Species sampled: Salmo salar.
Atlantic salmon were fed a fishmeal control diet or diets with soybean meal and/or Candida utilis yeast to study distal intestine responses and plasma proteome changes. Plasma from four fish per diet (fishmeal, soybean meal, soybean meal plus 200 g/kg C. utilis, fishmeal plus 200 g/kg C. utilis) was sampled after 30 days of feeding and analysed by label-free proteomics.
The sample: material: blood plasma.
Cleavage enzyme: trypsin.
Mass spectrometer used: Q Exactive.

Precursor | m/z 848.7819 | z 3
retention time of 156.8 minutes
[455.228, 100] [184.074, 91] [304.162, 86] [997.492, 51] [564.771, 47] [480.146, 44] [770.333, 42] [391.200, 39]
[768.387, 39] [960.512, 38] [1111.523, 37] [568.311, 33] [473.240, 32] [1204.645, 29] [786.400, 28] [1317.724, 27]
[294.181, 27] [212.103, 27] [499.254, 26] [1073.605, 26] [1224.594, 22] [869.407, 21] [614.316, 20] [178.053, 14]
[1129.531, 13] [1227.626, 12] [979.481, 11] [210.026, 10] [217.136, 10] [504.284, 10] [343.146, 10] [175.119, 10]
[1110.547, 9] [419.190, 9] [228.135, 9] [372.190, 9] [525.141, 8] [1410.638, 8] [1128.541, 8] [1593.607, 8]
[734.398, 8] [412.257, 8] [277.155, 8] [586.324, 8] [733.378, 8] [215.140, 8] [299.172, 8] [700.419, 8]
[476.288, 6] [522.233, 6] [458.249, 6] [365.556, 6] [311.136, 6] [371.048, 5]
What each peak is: 277.155 y(2)-NH3; 294.181 y(2); 343.146 int(PNM); 391.200 int(LNY); 499.254 b(9)++; 504.284 int(LLNY); 564.771 b(10)++; 614.316 b(11)++; 733.378 y(5); 768.387 b(7)-H2O; 786.400 b(7); 960.512 y(7); 979.481 b(9)-H2O; 997.492 b(9); 1073.605 y(8); 1110.547 b(10)-H2O; 1111.523 b(10)-NH3; 1128.541 b(10); 1204.645 y(9); 1227.626 b(11); 1317.724 y(10)
Call: ESLKNVDPNMVLMLLNYLYFK, high, 90%
Monoisotopic mass: 2543.3168 Da; Species: Salmo salar; Stretches of unproven order: E1-D7, P8-N9, L15-N16, Y17-Y19, F20-K21